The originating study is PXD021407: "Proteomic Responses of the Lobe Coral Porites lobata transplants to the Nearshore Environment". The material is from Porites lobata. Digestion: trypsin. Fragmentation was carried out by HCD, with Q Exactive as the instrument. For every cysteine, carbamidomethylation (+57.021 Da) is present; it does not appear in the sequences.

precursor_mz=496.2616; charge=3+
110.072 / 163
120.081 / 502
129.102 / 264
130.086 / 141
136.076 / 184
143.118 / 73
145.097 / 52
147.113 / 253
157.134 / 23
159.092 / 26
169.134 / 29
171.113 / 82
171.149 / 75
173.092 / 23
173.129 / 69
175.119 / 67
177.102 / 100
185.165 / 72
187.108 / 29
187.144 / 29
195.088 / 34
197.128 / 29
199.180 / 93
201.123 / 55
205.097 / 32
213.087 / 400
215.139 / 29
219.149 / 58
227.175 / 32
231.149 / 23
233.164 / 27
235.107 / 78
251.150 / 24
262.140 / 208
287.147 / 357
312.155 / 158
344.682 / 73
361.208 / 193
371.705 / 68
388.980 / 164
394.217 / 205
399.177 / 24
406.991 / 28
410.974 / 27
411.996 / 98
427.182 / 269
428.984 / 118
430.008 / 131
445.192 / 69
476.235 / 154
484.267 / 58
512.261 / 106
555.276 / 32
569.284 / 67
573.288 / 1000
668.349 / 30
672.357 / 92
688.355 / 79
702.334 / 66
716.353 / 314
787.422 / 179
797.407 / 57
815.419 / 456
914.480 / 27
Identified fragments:
110.072 → Imm-H
120.081 → Imm-F
129.102 → y1-H2O
130.086 → y1-NH3
143.118 → IG-CO internal
147.113 → y1
169.134 → VP-CO internal
171.113 → IG internal
177.102 → a2
195.088 → GH internal
197.128 → VP internal
205.097 → b2
213.087 → PD internal
251.150 → HI internal
262.140 → y2
287.147 → y5++
312.155 → VPD internal
361.208 → y3
399.177 → b4
427.182 → PDVD internal
476.235 → y4
484.267 → a5
512.261 → b5
555.276 → y5-H2O
569.284 → b6
573.288 → y5
672.357 → y6
688.355 → a7
716.353 → b7
787.422 → a8
797.407 → b8-H2O
815.419 → b8
914.480 → b9
Proposed sequence: GFGHIGFVVPDVDK
Confidence: almost certain, 99%
PTMs: none
Molecular formula: C70H103N17O19
Share of listed intensity explained: 74%
Protein: lactoylglutathione lyase (PLOB_00008721, A0ABN8QT14)
Position in protein: 116-129
Organism: Porites lobata
Observed mass: 1485.763 Da
Residues the ladder does not order: G1-F2, G3-H4